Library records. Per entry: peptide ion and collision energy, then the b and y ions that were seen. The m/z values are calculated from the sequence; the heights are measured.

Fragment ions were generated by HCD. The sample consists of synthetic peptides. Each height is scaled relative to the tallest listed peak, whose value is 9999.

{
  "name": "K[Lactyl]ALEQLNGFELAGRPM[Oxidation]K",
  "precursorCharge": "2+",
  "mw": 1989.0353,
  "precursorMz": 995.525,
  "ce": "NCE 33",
  "ms2": [[147.1128, 2101, "y1"], [272.1605, 8354, "b2"], [385.2445, 9999, "b3"], [391.2010, 1763, "y3"], [514.2871, 1897, "b4"], [561.2922, 876, "y10^2"], [604.3235, 3174, "y5"], [642.3457, 1148, "b5"], [675.3607, 2754, "y6"], [788.4447, 2152, "y7"], [803.4063, 1200, "y14^2"], [1064.5558, 1274, "y9"], [1121.5771, 4585, "y10"], [1235.6201, 6308, "y11"], [1348.7042, 3520, "y12"], [1476.7628, 1728, "y13"], [1605.8053, 2004, "y14"]]
}

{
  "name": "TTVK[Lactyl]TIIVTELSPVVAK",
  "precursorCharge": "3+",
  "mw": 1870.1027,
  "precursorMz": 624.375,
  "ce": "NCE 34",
  "ms2": [[147.1128, 2492, "y1"], [203.1026, 3139, "b2"], [218.1499, 2964, "y2"], [257.1734, 452, "y5^2"], [300.6894, 527, "y6^2"], [302.1711, 1124, "b3"], [317.2183, 3305, "y3"], [415.2551, 2455, "b7^2"], [464.7893, 584, "b8^2"], [502.2871, 1846, "b4"], [513.3395, 8261, "y5"], [600.3715, 9999, "y6"], [603.3348, 887, "b5"], [713.4556, 8544, "y7"], [716.4189, 2778, "b6"], [829.5029, 2276, "b7"], [842.4982, 4838, "y8"], [943.5459, 9193, "y9"], [1042.6143, 2541, "y10"]]
}

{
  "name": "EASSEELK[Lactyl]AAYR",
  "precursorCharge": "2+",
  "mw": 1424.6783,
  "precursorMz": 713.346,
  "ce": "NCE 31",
  "ms2": [[175.1190, 4265, "y1"], [201.0870, 2483, "b2"], [288.1190, 1009, "b3"], [338.1823, 3217, "y2"], [375.1510, 282, "b4"], [397.2320, 1001, "y6^2"], [409.2194, 2800, "y3"], [480.2565, 9999, "y4"], [504.1936, 401, "b5"], [526.2745, 50, "y8^2"], [613.3066, 181, "y10^2"], [633.2362, 214, "b6"], [680.3726, 8769, "y5"], [793.4567, 6376, "y6"], [922.4993, 6498, "y7"], [1017.4735, 83, "b9"], [1051.5419, 2983, "y8"], [1138.5739, 2820, "y9"], [1225.6060, 2849, "y10"], [1251.5740, 35, "b11"]]
}

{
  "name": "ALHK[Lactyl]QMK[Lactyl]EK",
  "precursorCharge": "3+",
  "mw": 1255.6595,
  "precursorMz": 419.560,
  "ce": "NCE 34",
  "ms2": [[147.1128, 3579, "y1"], [185.1284, 1070, "b2"], [276.1554, 3371, "y2"], [322.1874, 6293, "b3"], [325.6847, 539, "b5^2"], [476.2715, 9999, "y3"], [522.3035, 2607, "b4"], [536.7764, 4834, "y7^2"], [593.3184, 763, "y8^2"], [607.3120, 5571, "y4"], [650.3621, 1678, "b5"], [735.3705, 1278, "y5"], [781.4025, 1019, "b6"], [935.4866, 3557, "y6"]]
}

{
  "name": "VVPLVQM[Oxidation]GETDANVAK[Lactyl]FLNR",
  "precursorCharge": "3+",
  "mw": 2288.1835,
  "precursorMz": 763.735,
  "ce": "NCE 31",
  "ms2": [[175.1190, 3984, "y1"], [199.1441, 2376, "b2"], [289.1619, 2024, "y2"], [296.1969, 536, "b3"], [402.2459, 2451, "y3"], [409.2809, 1094, "b4"], [410.7374, 568, "y6^2"], [460.2716, 378, "y7^2"], [508.3493, 335, "b5"], [549.3143, 6464, "y4"], [610.3251, 143, "y10^2"], [636.4079, 235, "b6"], [725.3702, 453, "y12^2"], [749.4304, 6806, "y5"], [753.8810, 1084, "y13^2"], [783.4433, 378, "b7"], [820.4676, 9999, "y6"], [891.4280, 221, "y15^2"], [919.5359, 1411, "y7"], [940.9622, 201, "y16^2"], [1033.5789, 1850, "y8"], [1046.0306, 576, "y18^2"], [1070.5551, 582, "b10"], [1104.6160, 651, "y9"], [1320.6907, 363, "y11"], [1370.6620, 111, "b13"], [1469.7305, 573, "b14"], [1540.7676, 73, "b15"], [1653.7900, 173, "y14"]]
}

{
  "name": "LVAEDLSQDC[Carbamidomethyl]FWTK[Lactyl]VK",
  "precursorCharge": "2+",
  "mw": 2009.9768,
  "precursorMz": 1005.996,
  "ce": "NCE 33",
  "ms2": [[147.1128, 3781, "y1"], [213.1598, 9999, "b2"], [246.1812, 2661, "y2"], [284.1969, 3147, "b3"], [413.2395, 1666, "b4"], [446.2973, 5390, "y3"], [528.2664, 1446, "b5"], [547.3450, 7372, "y4"], [641.3505, 1046, "b6"], [733.4243, 4253, "y5"], [880.4927, 2095, "y6"]]
}

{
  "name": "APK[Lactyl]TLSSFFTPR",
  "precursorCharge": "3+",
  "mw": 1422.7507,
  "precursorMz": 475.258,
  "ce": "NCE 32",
  "ms2": [[136.5895, 201, "y2^2"], [169.0972, 248, "b2"], [175.1190, 2663, "y1"], [260.6476, 715, "y4^2"], [272.1717, 3476, "y2"], [292.1761, 298, "b5^2"], [334.1818, 541, "y5^2"], [335.6921, 187, "b6^2"], [369.2133, 1787, "b3"], [373.2194, 5288, "y3"], [470.2609, 1654, "b4"], [520.2878, 9999, "y4"], [583.3450, 935, "b5"], [667.3562, 2356, "y5"], [670.3770, 847, "b6"], [754.3882, 420, "y6"], [757.4091, 232, "b7"], [841.4203, 430, "y7"], [904.4775, 268, "b8"]]
}

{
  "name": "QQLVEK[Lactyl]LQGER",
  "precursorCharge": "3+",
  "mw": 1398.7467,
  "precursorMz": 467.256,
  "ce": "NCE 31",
  "ms2": [[175.1190, 7592, "y1"], [181.0951, 233, "y3^2"], [257.1244, 2121, "b2"], [301.6665, 291, "y5^2"], [304.1616, 880, "y2"], [361.1830, 7465, "y3"], [370.2085, 1754, "b3"], [399.7214, 274, "b6^2"], [401.7245, 378, "y6^2"], [456.2635, 1058, "b7^2"], [466.2458, 238, "y7^2"], [469.2769, 1164, "b4"], [489.2416, 9999, "y4"], [515.7800, 771, "y8^2"], [598.3195, 1792, "b5"], [602.3256, 5400, "y5"], [798.4356, 1297, "b6"], [911.5197, 100, "b7"], [931.4843, 630, "y7"], [1030.5527, 44, "y8"]]
}

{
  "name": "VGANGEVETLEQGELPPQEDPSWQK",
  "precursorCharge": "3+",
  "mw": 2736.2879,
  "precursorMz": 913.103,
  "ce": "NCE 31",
  "ms2": [[147.1128, 2522, "y1"], [228.1343, 438, "b3"], [275.1714, 1040, "y2"], [323.1714, 834, "y5^2"], [342.1772, 937, "b4"], [399.1987, 61, "b5"], [528.2413, 1518, "b6"], [548.2827, 112, "y4"], [557.7618, 1119, "y9^2"], [606.2882, 9999, "y10^2"], [645.3355, 4072, "y5"], [662.8303, 195, "y11^2"], [756.3522, 768, "b8"], [760.3624, 732, "y6"], [857.4000, 958, "b9"], [889.4050, 201, "y7"], [970.4840, 1446, "b10"], [1114.5164, 2553, "y9"], [1211.5691, 4480, "y10"], [1284.6067, 72, "b13"], [1324.6532, 711, "y11"], [1413.6492, 788, "b14"]]
}

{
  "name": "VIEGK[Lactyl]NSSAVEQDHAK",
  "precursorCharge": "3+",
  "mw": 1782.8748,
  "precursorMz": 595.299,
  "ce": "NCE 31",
  "ms2": [[147.1128, 4699, "y1"], [213.1598, 9999, "b2"], [218.1499, 2097, "y2"], [342.2024, 779, "b3"], [355.2088, 2588, "y3"], [357.1951, 727, "b6^2"], [400.7111, 770, "b7^2"], [413.7063, 1481, "y7^2"], [449.2249, 1057, "y8^2"], [470.2358, 1515, "y4"], [529.2798, 1391, "b10^2"], [536.2569, 370, "y10^2"], [593.2784, 1021, "y11^2"], [598.2944, 2032, "y5"], [599.3399, 291, "b5"], [713.3828, 439, "b6"], [721.8472, 4218, "y13^2"], [727.3369, 8085, "y6"], [786.3685, 2071, "y14^2"], [826.4053, 5361, "y7"], [842.9105, 904, "y15^2"], [887.4469, 156, "b8"], [897.4424, 5800, "y8"], [958.4840, 275, "b9"], [984.4745, 4860, "y9"], [1071.5065, 3813, "y10"], [1185.5494, 4096, "y11"], [1385.6655, 148, "y12"]]
}

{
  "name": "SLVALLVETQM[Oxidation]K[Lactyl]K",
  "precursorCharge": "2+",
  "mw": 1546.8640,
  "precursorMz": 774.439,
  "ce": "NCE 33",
  "ms2": [[147.1128, 1703, "y1"], [201.1234, 8427, "b2"], [300.1918, 7836, "b3"], [347.2289, 3027, "y2"], [371.2289, 6855, "b4"], [476.2444, 129, "y7^2"], [484.3130, 4045, "b5"], [494.2643, 2888, "y3"], [532.7864, 115, "y8^2"], [597.3970, 1721, "b6"], [622.3229, 1178, "y4"], [696.4655, 388, "b7"], [723.3705, 4528, "y5"], [852.4131, 7026, "y6"], [951.4816, 9999, "y7"], [1064.5657, 7900, "y8"], [1177.6497, 3105, "y9"], [1248.6868, 3235, "y10"], [1347.7552, 673, "y11"]]
}

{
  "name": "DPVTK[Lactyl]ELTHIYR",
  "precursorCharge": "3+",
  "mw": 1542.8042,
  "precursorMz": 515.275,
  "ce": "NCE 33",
  "ms2": [[175.1190, 4043, "y1"], [213.0870, 5947, "b2"], [294.6663, 1958, "y4^2"], [312.1554, 2632, "b3"], [338.1823, 3708, "y2"], [345.1901, 1564, "y5^2"], [401.7321, 803, "y6^2"], [413.2031, 1205, "b4"], [451.2664, 3850, "y3"], [466.2534, 1880, "y7^2"], [566.3115, 5986, "y8^2"], [588.3253, 5248, "y4"], [613.3192, 141, "b5"], [616.8353, 9999, "y9^2"], [666.3695, 3447, "y10^2"], [689.3729, 6493, "y5"], [714.8959, 219, "y11^2"], [742.3618, 212, "b6"], [802.4570, 5483, "y6"], [931.4996, 9550, "y7"], [1131.6157, 1561, "y8"], [1232.6633, 635, "y9"]]
}

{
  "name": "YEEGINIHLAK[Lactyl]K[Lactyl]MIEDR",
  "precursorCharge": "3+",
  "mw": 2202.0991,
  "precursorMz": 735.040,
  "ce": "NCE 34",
  "ms2": [[175.1190, 8305, "y1"], [290.1459, 3042, "y2"], [293.1132, 7289, "b2"], [419.1885, 1739, "y3"], [422.1558, 966, "b3"], [479.1772, 1016, "b4"], [532.2725, 2203, "y4"], [532.2762, 2203, "y7^2"], [663.3130, 3857, "y5"], [692.8663, 4243, "y10^2"], [806.4298, 5341, "y12^2"], [863.4291, 3283, "y6"], [891.4825, 1896, "y14^2"], [956.0038, 4899, "y15^2"], [957.4875, 793, "b15^2"], [1020.5251, 1433, "y16^2"], [1063.5452, 4209, "y7"], [1134.5823, 9999, "y8"], [1247.6664, 9198, "y9"], [1384.7253, 8193, "y10"], [1497.8093, 989, "y11"]]
}